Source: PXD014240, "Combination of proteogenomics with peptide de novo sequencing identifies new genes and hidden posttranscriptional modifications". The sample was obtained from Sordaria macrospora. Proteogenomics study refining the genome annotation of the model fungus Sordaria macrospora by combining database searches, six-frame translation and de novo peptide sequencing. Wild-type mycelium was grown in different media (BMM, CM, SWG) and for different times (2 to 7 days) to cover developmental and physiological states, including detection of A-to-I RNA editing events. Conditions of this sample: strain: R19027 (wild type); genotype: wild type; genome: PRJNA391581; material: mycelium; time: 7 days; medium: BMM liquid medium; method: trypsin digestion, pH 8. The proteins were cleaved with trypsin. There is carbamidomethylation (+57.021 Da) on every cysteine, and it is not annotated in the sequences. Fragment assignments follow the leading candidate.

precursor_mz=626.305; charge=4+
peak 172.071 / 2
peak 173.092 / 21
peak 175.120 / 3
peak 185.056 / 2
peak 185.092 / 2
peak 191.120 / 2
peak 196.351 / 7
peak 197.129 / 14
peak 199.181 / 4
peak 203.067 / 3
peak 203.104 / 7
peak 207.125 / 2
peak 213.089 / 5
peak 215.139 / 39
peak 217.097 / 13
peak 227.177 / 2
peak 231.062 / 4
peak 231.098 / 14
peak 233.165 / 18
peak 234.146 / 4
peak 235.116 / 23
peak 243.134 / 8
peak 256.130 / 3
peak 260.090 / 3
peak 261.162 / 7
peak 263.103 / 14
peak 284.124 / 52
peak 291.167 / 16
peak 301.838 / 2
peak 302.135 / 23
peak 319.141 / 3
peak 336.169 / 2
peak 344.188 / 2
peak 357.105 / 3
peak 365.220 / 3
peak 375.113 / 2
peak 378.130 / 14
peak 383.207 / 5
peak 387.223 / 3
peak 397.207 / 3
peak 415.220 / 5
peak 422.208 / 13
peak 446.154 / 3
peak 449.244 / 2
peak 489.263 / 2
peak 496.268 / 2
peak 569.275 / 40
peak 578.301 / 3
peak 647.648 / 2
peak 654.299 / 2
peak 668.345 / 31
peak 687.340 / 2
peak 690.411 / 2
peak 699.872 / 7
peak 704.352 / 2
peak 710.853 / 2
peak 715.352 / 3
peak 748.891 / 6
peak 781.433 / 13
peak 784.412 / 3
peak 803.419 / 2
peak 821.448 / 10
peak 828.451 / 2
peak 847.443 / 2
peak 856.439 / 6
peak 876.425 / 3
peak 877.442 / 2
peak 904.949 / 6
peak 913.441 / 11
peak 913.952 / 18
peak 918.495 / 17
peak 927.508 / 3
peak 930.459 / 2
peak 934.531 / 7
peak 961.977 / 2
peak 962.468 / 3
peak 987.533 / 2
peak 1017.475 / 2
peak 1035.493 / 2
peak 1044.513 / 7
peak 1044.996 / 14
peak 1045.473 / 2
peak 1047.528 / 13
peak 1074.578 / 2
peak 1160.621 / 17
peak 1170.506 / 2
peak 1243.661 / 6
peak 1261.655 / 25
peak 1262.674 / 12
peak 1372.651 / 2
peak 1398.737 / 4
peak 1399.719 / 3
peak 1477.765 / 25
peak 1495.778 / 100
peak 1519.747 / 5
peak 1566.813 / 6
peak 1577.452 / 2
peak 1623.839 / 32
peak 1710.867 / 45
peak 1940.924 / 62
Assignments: 234.146 (y2 +SK) | 291.167 (y3 +G) | 422.208 (y4 +M) | 569.275 (y5 +F) | 668.345 (y6 +V) | 781.433 (y7 +L) | 918.495 (y8 +H) | 1047.528 (y9 +E) | 1160.621 (y10 +L) | 1261.655 (y11 +T) | 1398.737 (y12 +H) | 699.872 (y12^2) | 1495.778 (y13 +P) | 1566.813 (y14 +A) | 1623.839 (y15 +G) | 1710.867 (y16 +S) | 913.441 (y17^2 +D) | 1940.924 (y18 +D) | 647.648 (y18^3) | 1044.513 (y19^2 +F) | 173.092 (b2 +AT) | 302.135 (b3 +E) | 415.220 (b4 +I) | 1243.661 (y11-18) | 1477.765 (y13-18) | 803.419 (y15-18^2) | 904.949 (y17-17^2) | 962.468 (y18-17^2) | 1035.493 (y19-18^2) | 284.124 (b3-18) | 397.207 (b4-18) | 387.223 (a4) | 185.056 (int(DS-18)) | 197.129 (int(TL-18)) | 203.067 (int(DS)) | 203.104 (int(TE-28)) | 213.089 (int(TE-18)) | 215.139 (int(TL)) | 231.062 (int(DD)) | 231.098 (int(TE)) | 233.165 (int(IF-28)) | 243.134 (int(EI)) | 260.090 (int(DSG)) | 261.162 (int(IF)) | 263.103 (int(FD)) | 336.169 (int(PHT)) | 375.113 (int(DDSG)) | 378.130 (int(FDD)) | 715.352 (int(PHTLEH))
Interpretation: ATEIFDDSGAPHTLEHLVFMGSK
ID confidence: 99%
Other possibilities: none
Mods: none
Calculated mass: 2501.1897 Da
Explained intensity: 78%
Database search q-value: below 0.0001
Protein match: Presequence protease, mitochondrial (SMACR_03974, A0A8S9A2H5)
Position in protein: 51-73
Measured neutral mass: 2501.191 Da
Termini: one end was not made by the enzyme
Order not fixed by the main ion series: A1-T2, S22-K23